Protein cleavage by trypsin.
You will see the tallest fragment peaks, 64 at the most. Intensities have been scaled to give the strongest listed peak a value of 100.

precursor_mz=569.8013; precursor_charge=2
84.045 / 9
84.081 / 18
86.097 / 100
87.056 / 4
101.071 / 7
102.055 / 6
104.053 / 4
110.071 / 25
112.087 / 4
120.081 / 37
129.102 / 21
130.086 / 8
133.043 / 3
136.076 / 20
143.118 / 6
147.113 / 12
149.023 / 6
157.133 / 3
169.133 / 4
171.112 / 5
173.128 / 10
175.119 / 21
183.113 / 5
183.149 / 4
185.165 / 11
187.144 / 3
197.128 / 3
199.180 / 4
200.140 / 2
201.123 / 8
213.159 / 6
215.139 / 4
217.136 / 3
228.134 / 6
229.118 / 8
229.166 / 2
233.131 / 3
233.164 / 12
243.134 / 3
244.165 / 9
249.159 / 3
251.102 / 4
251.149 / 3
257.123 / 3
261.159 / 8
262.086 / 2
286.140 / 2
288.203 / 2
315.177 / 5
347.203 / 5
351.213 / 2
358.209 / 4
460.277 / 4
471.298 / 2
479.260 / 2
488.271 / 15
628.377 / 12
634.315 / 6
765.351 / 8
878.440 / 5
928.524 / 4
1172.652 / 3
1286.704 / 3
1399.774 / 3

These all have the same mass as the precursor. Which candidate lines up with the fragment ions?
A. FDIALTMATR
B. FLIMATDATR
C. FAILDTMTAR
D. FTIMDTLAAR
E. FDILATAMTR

Select B (FLIMATDATR). Tally of matched b and y ions: 2 for A, 6 for B, 2 for C, 1 for D and 1 for E.

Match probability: 99%
What each peak is:
- 175.12: y1
- 347.20: y3
- 634.32: y6
- 765.35: y7
- 878.44: y8
- 261.16: b2
- 233.16: a2
- 86.10: immonium L/I
- 104.05: immonium M
- 112.09: immonium R-NH3
- 120.08: immonium F